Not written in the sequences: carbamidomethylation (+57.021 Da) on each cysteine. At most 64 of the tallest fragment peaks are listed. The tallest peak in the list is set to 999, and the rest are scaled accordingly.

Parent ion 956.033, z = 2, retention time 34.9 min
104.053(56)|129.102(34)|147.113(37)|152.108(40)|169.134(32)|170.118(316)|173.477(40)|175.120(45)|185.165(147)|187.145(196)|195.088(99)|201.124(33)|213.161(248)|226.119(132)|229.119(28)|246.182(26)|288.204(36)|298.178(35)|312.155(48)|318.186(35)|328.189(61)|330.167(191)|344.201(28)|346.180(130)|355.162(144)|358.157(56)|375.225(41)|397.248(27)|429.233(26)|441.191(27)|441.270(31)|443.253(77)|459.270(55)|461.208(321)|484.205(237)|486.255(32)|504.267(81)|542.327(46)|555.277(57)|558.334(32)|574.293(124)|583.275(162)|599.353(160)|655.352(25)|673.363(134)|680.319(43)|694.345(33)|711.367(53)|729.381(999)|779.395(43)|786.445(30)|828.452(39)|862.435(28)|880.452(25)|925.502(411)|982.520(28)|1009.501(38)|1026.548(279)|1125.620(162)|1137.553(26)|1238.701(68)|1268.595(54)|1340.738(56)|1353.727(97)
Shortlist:
#1 VLMK(+86.04)DIVTPVPQEEVK (confidence 0.90)
Elemental formula: C86H147N19O27S | Calculated monoisotopic mass: 1910.0435 Da | Intensity explained: 74% | Bonds covered: 13 of 15 | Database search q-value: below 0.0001 | Protein: Calcium-dependent secretion activator 1 (Cadps, Q80TJ1) | Precursor neutral mass: 1910.051 Da
Peak assignments: 729.381: y6, 925.502: y8, 461.208: int(MK(+86.04)D), 1026.548: y9, 213.161: b2, 484.205: int(PQEE), 330.167: int(K(+86.04)D), 583.275: int(PQEEV), 1125.620: y10, 185.165: a2, 355.162: int(PQE), 673.363: b5, 226.119: int(PQ), 346.180: int(MK(+86.04)), 574.293: int(LMK(+86.04)D), 1353.727: y12, 504.267: y4, 443.253: int(K(+86.04)DI), 1238.701: y11, 328.189: int(DIV), 104.053: imm(M), 711.367: y6-H2O, 375.225: y3, 828.452: y7, 147.113: y1, 298.178: int(VTP), 318.186: int(MK(+86.04)-CO), 129.102: y1-H2O, 201.124: int(VT), 558.334: b4, 486.255: y4-H2O, 786.445: b6, 229.119: int(DI), 344.201: b3, 397.248: int(VTPV), 246.182: y2, 429.233: int(DIVT), 655.352: b5-H2O

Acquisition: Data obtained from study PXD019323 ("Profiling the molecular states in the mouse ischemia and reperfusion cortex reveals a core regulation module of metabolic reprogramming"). Sample: Mus musculus. Digestion of the proteins employed trypsin. Instrument and fragmentation method: Q Exactive Plus, HCD.